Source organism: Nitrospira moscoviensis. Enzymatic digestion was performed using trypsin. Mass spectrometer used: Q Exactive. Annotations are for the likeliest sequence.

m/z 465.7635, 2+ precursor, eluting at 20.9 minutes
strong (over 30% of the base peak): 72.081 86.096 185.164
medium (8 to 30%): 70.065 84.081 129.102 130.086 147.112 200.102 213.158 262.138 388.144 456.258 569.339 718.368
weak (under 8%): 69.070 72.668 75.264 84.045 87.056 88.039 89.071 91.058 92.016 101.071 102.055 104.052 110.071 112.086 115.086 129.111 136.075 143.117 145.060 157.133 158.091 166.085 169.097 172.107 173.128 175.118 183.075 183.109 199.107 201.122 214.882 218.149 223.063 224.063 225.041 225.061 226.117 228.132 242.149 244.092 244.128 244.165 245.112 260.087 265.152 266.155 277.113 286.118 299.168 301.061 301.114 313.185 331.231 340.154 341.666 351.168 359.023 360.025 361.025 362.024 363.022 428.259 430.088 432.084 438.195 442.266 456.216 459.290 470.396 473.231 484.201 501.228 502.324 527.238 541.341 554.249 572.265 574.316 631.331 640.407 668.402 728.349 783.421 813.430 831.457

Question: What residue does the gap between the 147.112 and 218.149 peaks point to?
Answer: Difference 71.037, in line with alanine (A) (residue mass 71.037).

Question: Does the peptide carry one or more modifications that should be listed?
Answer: No modification to report.

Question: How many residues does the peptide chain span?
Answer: It has 9 residues.

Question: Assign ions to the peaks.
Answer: 147.112 = y1 +K, 218.149 = y2 +A, 331.231 = y3 +L, 459.290 = y4 +Q, 574.316 = y5 +D, 718.368 = y7 +SG, 831.457 = y8 +L, 213.158 = b2 +VL, 129.102 = y1-H2O, 130.086 = y1-NH3, 201.122 = y2-NH3, 442.266 = y4-NH3, 185.164 = a2, 145.060 = internal SG, 242.149 = internal QL, 244.092 = internal DQ, 260.087 = internal SGD, 301.114 = internal GDQ, 313.185 = internal QLA, 388.144 = internal SGDQ, 72.081 = imm. V, 84.045 = imm. Q-NH3, 84.081 = imm. K-NH3, 86.096 = imm. L/I, 88.039 = imm. D, 101.071 = imm. Q

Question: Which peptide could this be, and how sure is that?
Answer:
1) VLSGDQLAK [99%]

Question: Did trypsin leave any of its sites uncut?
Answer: None.

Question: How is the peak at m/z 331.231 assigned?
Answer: The peak at m/z 331.231 is the ion y3, which here means the last 3 residues (LAK), charge 1+.

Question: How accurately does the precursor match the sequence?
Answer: The error is -6.2 ppm, given a calculated m/z of 465.7664.

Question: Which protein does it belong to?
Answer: Uncharacterized protein (NITMOv2_2386, A0A0K2GCW2), residues 43 to 51.